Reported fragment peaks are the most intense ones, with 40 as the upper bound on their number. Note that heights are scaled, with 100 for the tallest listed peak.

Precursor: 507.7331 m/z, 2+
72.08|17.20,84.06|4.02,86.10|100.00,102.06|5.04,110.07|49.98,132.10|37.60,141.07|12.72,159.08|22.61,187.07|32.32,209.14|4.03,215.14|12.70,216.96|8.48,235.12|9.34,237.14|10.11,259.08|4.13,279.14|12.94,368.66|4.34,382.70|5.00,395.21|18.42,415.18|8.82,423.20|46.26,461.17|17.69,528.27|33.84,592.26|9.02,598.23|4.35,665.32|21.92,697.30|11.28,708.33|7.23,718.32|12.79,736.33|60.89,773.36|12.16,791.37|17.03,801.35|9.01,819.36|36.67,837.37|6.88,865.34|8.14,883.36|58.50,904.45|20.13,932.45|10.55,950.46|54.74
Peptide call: GEVHPSEM[Oxidation]I
ID confidence: high
PTMs: oxidation on M8; Molecular formula: C42H67N11O16S; Intensity explained: 77%; Bonds covered: 4 of 8; Protein: DNA-dependent protein kinase catalytic subunit (PRKDC, P78527); Neutral mass: 1013.452 Da
Fragment ions: immonium L/I = 86.10; b7 = 736.33; b8 = 883.36; immonium H = 110.07; b4 = 423.20; y1 = 132.10; b8-CH4SO = 819.36; y5-CH4SO = 528.27; b2 = 187.07; a2 = 159.08; y6-CH4SO = 665.32; a4 = 395.21; internal PSEM[Oxidation] = 461.17; immonium V = 72.08; y2 = 279.14; b7-H2O = 718.32; y2-CH4SO = 215.14; internal VH = 237.14; internal HP = 235.12; y5 = 592.26; b8-H2O = 865.34; a7 = 708.33; immonium E = 102.06; b7^2 = 368.66; internal VH-CO = 209.14

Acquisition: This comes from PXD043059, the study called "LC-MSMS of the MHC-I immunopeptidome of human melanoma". The analysed material came from Homo sapiens. Protease digestion: not performed. The instrument used was orbitrap.